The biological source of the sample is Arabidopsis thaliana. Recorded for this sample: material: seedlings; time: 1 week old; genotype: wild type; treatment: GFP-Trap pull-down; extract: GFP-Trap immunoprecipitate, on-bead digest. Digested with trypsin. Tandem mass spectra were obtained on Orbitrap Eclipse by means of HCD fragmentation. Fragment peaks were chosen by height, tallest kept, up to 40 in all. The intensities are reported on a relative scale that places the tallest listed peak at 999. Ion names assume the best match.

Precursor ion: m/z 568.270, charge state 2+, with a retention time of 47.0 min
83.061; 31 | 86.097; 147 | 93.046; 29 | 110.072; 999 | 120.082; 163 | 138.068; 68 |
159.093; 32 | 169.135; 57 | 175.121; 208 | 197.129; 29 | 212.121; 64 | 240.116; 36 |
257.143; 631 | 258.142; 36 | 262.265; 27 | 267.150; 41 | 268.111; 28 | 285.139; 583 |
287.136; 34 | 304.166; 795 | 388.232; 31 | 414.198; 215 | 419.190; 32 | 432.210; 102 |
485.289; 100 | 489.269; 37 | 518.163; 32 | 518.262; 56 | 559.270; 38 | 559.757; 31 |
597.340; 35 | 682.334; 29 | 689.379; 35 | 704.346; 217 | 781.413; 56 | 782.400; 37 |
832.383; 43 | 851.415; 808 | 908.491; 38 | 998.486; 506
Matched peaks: y1 +R (175.12), y2 +E (304.17), y3 +D (419.19), y4 +V (518.26), y5 +W (704.35), y6 +F (851.42), y7 +F (998.49), b2 +HF (285.14), b3 +F (432.21), b6 +WVD (832.38), y2-17 (287.14), b3-18 (414.20), a2 (257.14), precursor-18^2 (559.27), Imm-H (110.07), Imm-F (120.08), Imm-W (159.09)
Best hit: HFFWVDER (confidence 0.99)
PTMs: none
Share of listed intensity explained: 84%
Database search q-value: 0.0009
Measured neutral mass: 1134.525 Da
Cleavage: one end was not made by the enzyme